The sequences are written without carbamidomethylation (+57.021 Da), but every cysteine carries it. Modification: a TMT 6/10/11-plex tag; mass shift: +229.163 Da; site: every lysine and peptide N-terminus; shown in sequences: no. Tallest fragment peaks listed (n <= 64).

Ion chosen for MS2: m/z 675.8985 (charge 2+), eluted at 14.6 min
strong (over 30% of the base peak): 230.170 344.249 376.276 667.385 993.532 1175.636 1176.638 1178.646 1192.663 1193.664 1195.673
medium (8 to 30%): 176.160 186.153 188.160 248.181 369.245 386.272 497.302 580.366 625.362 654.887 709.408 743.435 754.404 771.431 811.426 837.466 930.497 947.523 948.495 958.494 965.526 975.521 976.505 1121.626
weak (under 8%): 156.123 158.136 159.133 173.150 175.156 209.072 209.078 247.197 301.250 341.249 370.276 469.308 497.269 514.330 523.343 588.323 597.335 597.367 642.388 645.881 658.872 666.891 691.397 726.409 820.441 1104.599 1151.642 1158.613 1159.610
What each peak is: cleaved tag at 230.17, y(1) at 376.28, b(1) at 386.27, b(2)-NH3 at 497.30, b(2) at 514.33, y(2) at 523.34, y(3) at 580.37, b(3)-NH3 at 625.36, b(3) at 642.39, prec-H2O++ at 666.89, prec-NH3++ at 667.39, y(4)-H2O at 691.40, y(4) at 709.41, a(4) at 743.44, b(4)-NH3 at 754.40, b(4) at 771.43, b(5)-NH3 at 811.43, y(5)-NH3 at 820.44, y(5) at 837.47, y(6)-H2O at 947.52, y(6)-NH3 at 948.50, b(6)-NH3 at 958.49, y(6) at 965.53, b(6) at 975.52
Top hit: RQQEGFK (almost certain)
Elemental formula: C54[13C]8H101N15[15N]2O16
Monoisotopic mass: 1349.7821 Da
Intensity explained: 43%
Bond coverage: 6 of 6
Neutral mass: 1349.782 Da

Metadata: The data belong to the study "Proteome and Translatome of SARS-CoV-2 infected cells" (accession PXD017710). The sample was obtained from Homo sapiens. Sample conditions: run type: fraction series; material: cells; fraction: 5. Digestion protease: trypsin. The spectra come from Q Exactive HF, and fragmentation was by HCD.